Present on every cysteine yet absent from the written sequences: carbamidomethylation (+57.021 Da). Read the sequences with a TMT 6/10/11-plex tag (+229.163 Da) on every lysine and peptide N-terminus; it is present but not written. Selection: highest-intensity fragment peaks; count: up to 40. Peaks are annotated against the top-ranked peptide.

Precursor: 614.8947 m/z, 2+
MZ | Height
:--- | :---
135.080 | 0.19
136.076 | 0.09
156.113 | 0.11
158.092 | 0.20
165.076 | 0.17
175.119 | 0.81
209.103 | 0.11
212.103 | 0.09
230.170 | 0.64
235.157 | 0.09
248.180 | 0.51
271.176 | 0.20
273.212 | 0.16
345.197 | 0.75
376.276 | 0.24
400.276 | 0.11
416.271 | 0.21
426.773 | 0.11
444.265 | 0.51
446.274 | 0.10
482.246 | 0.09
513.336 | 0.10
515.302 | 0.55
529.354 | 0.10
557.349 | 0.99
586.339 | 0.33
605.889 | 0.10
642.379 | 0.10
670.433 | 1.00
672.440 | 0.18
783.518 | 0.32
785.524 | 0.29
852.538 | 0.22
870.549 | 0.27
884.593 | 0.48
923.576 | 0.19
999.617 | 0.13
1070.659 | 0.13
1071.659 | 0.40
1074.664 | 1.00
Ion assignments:
175.119,y1
446.274,y4
672.440,y6
785.524,y7
884.593,y8
345.197,b1
444.265,b2
557.349,b3
670.433,b4
783.518,b5
870.549,b6
158.092,y1-17
271.176,y2-17
852.538,b6-18
923.576,b7-18
416.271,a2
529.354,a3
605.889,prec-18^2
230.170,intact tag
Proposed sequence: DVLILSALR
Match probability: 0.99
Could also be: none found
Elemental formula: C53[13C]4H102N13[15N]O15 | Mass error: -0.4 ppm | Matched intensity: 61% | Bonds covered: 7 of 8 | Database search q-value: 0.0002 | Protein match: Interferon-induced protein 44 (IFI44, Q8TCB0) | Protein's organism: Homo sapiens | Neutral mass: 1227.775 Da | Order not shown by the fragments: A7-L8

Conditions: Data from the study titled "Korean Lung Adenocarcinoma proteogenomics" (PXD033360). The sample comes from Homo sapiens. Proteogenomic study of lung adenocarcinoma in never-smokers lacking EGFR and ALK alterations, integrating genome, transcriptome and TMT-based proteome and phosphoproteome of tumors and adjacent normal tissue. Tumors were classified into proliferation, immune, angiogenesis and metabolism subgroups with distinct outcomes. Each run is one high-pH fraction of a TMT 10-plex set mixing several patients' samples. Experimental condition: material: lung tissue; clinical group: never-smoker lung adenocarcinoma without EGFR or ALK alteration; extract: tryptic peptides, high-pH reversed-phase fraction, global proteome; fraction: 19. Digestion: trypsin. How were the spectra acquired? On Q Exactive, using HCD.